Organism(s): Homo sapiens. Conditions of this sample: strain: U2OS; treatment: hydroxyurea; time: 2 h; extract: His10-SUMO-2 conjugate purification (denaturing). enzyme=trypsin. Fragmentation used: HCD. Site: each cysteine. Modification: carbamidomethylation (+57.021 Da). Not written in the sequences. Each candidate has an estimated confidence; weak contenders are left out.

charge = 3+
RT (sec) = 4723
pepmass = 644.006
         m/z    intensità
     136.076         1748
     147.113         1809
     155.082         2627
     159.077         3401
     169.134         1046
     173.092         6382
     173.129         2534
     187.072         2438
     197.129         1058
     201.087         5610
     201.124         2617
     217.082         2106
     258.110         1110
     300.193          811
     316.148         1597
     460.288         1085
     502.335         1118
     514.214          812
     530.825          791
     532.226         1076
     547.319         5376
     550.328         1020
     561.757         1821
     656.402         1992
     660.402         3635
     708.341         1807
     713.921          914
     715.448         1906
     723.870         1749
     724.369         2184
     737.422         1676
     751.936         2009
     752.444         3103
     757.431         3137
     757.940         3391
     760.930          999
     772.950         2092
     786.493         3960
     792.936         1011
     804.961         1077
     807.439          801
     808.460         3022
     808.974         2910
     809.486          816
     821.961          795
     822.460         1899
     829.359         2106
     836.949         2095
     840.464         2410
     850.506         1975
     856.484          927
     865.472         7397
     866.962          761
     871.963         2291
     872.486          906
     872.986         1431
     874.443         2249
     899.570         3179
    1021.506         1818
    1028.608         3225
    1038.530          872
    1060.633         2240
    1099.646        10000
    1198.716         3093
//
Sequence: AESESDLVAEIANVVQKK
Est. probability: 0.90
Calculated mass: 1929.0055 Da | Explained intensity: 38% | Neutral mass: 1928.996 Da
Annotated peaks: y10+ at 1099.646, y16++ at 865.472, a2+ at 173.092, b2+ at 201.087, y7+ at 786.493, y9+ at 1028.608, y8+ at 899.570, y14++ at 757.431, y11+ at 1198.716, y12++ at 656.402, y6+ at 715.448, y1+ at 147.113, y4+ at 502.335, y10++ at 550.328, y13++ at 713.921, y15++ at 821.961